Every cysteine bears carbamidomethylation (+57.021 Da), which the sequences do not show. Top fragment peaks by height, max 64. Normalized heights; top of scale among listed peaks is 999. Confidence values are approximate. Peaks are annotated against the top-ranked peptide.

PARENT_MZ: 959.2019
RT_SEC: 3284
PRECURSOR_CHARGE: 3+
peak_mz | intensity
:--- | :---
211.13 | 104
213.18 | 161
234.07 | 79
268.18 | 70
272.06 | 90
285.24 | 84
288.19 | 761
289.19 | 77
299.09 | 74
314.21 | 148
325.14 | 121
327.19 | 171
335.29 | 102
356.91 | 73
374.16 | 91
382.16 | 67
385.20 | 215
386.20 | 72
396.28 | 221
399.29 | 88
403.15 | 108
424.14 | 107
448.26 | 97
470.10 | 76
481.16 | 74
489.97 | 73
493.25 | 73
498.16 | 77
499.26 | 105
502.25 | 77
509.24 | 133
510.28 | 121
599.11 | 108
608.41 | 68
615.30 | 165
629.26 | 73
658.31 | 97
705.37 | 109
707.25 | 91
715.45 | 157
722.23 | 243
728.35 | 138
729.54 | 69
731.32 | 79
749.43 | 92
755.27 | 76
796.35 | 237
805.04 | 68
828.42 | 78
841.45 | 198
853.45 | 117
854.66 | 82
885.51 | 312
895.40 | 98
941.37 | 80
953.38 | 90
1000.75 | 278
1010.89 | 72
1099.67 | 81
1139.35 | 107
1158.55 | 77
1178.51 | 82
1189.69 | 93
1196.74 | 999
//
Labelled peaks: 288.19: y2 | 403.15: y3 | 502.25: y4 | 615.30: y5 | 728.35: y6 | 841.45: y7 | 489.97: y8^2 | 755.27: y14^2 | 805.04: y15^2 | 1010.89: y19^2 | 1139.35: y21^2 | 314.21: b3 | 385.20: b4 | 498.16: b5 | 599.11: b6 | 828.42: a8 | 885.51: a9 | 1189.69: y22^2 or y10-H2O | 953.38: precursor-H2O^3 | 729.54: y6 isotope
Best candidate: LAEALTKEGIQLVSGGTDNHLILVDLR, very high, 99%
PTMs: none | Precursor mass error: +0.8 ppm | Intensity explained: 35% | Source protein: Serine hydroxymethyltransferase (glyA, P39148) | Organism: Bacillus subtilis | Observed mass: 2874.584 Da

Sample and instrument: Sample organism: Bacillus subtilis subsp. subtilis NCIB 3610 = ATCC 6051 = DSM 10. Recorded for this sample: strain: NCIB 3610; material: pellicle biofilm cells; time: 28 h. Proteolysis was carried out with trypsin. Ions fragmented via HCD. Expect fragment mass errors of up to 0.5 m/z.